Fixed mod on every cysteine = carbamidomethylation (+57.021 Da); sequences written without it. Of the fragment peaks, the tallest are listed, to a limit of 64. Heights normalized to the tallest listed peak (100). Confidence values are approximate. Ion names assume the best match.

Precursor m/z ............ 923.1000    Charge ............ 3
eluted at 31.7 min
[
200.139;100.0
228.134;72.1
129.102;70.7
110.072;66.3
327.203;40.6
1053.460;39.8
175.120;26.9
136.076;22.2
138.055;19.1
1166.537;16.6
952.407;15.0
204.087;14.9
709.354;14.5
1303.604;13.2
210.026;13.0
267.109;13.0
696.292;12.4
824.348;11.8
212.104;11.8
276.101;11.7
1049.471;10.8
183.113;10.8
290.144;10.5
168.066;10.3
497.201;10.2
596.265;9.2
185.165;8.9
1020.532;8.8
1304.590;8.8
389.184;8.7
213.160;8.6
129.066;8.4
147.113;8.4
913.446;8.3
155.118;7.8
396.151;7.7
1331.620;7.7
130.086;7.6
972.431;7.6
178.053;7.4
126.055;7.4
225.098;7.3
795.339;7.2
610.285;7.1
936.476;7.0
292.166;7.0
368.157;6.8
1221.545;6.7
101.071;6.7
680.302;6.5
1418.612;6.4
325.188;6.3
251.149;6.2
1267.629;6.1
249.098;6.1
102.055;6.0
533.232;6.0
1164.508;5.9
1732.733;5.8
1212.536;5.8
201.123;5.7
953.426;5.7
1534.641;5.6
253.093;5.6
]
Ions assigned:
101.071: imm. Q
102.055: imm. E
110.072: imm. H
136.076: imm. Y
175.120: y1
185.165: int IV-CO
200.139: a2
213.160: int IV
225.098: int DH-CO
228.134: b2
249.098: int EH-H2O
251.149: int HL
253.093: int DH
267.109: int EH
290.144: y2
327.203: b3
368.157: int TEH
396.151: int EHE
497.201: int TEHE
533.232: y4
696.292: y5
824.348: y6
936.476: b8
952.407: y7
972.431: y16-NH3 2+
1049.471: y17 2+
1053.460: y8
1164.508: y19 2+
1166.537: y9
1212.536: y20-NH3 2+
1303.604: y10
1418.612: y11
1732.733: y14
Suggested sequence: NIVITEHEVAQDDHLTQQYNEDR
How sure: almost certain
Modified residues: none | Error: -2.3 ppm | Matched intensity: 64% | Bonds covered: 16 of 22 | Source protein: Semenogelin-2 (SEMG2, Q02383) | Species: Homo sapiens | Precursor neutral mass: 2766.278 Da

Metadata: The sample was taken from Homo sapiens. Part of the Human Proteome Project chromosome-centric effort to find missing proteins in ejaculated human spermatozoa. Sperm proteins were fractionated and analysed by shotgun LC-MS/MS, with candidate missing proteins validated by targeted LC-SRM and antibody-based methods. Sample conditions: material: ejaculated spermatozoa. Dissociation method: HCD.